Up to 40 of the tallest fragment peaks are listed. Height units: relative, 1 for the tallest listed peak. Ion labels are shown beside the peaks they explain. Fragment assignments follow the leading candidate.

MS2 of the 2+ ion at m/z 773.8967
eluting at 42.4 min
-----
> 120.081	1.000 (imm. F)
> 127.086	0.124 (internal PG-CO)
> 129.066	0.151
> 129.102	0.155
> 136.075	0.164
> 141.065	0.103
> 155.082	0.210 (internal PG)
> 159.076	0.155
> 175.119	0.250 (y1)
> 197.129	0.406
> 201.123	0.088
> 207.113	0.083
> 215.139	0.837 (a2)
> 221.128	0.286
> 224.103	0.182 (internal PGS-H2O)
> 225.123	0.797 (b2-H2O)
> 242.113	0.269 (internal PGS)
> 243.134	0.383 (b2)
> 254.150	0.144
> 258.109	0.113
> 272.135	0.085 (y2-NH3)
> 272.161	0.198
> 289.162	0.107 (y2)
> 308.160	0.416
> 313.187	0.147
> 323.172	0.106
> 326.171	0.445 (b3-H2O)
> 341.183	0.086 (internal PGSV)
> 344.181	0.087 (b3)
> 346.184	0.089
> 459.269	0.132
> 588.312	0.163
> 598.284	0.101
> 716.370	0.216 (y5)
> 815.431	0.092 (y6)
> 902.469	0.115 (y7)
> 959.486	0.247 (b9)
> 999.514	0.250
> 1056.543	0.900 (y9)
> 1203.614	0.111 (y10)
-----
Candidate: ELTFPGSVQE[Carbamidomethyl]INR
Confidence: 0.35
Neutral mass: 1545.779 Da

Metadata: The digesting enzyme was trypsin. MS2 fragmentation method: HCD.